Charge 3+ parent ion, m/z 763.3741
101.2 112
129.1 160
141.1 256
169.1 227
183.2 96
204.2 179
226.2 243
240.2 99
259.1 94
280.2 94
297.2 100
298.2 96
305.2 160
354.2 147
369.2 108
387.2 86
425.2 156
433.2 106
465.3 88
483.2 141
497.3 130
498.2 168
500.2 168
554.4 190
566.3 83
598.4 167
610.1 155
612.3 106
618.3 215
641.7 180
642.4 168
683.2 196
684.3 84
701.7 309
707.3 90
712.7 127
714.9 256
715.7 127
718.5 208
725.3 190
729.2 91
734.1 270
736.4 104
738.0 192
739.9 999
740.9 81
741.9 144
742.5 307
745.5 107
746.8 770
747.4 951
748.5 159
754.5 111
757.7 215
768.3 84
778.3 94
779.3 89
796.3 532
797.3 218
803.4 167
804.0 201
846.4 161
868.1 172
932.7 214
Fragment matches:
129.1	y1-H2O
141.1	a2
169.1	b2
204.2	y2
280.2	b3-NH3
297.2	b3
305.2	y3
425.2	b4
433.2	y4
554.4	b5
598.4	y10++
618.3	y5
683.2	b6
684.3	b6 isotope
739.9	y19+++
746.8	y13++
747.4	y6
748.5	y6 isotope
757.7	p-H2O+++
796.3	b7
797.3	b7 isotope
803.4	y14++
846.4	y7
868.1	y15++
932.7	y16++
Peptide candidates: {"APQQEELPLSSDM[Oxidation]VEK[Carbamidomethyl]QTGK": 0.90}
Modifications: oxidation on M13 and carbamidomethylation on K16
Calculated mass: 2287.1002 Da
Precursor mass error: +0.1 ppm
Bond coverage: 14 of 19

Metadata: Proteolysis: trypsin. Note that fragmentation was by HCD. Fragments were measured at unit resolution, so match them within 0.5 m/z.